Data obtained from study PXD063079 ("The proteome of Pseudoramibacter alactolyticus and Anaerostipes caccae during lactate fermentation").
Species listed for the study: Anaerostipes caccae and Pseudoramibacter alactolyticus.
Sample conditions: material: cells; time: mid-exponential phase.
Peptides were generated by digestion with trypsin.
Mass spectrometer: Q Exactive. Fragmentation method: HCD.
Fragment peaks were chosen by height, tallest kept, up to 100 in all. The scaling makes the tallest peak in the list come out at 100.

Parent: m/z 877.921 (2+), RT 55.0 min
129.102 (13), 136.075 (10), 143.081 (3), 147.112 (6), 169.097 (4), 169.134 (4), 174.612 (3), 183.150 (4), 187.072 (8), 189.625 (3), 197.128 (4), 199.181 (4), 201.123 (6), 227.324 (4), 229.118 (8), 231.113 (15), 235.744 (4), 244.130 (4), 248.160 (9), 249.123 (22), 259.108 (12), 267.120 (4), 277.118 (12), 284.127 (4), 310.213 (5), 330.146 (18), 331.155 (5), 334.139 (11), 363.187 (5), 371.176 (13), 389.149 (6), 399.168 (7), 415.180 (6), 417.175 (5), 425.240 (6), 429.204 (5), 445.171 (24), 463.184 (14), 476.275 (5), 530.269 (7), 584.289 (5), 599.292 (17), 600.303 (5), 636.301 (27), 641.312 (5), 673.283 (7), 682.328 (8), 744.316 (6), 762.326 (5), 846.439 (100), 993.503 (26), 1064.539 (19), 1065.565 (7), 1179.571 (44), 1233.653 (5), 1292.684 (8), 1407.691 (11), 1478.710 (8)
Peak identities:
| m/z | ion |
|---|---|
| 846.439 | y7 |
| 1179.571 | y10 |
| 636.301 | y5 |
| 993.503 | y8 |
| 445.171 | b4-H2O |
| 249.123 | a2 |
| 1064.539 | y9 |
| 330.146 | b3-H2O |
| 463.184 | b4 |
| 129.102 | y1-H2O |
| 371.176 | int. PIC(cam) |
| 277.118 | b2 |
| 259.108 | b2-H2O |
| 1407.691 | y12 |
| 334.139 | int. FAD |
| 248.160 | y2 |
| 229.118 | int. DI |
| 1478.710 | y13 |
| 187.072 | int. AD |
| 673.283 | b6-H2O |
| 201.123 | int. DI-CO |
| 389.149 | int. C(cam)LD |
| 415.180 | int. ADID |
| 147.112 | y1 |
| 744.316 | b7-H2O |
| 762.326 | b7 |
| 476.275 | y4 |
| 363.187 | y3 |
Candidate peptides:
#1 EFADIDAFPIC(cam)LDTK - 99%
Formula: C79H119N17O26S
Matched intensity: 72%
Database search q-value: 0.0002
Source protein: Malic enzyme, NAD binding domain protein (ANACAC_02022, B0MEM7)
Residues: 97-111
Organism: Anaerostipes caccae
Precursor neutral mass: 1753.827 Da
Order not fixed by the main ion series: E1-F2, P9-I10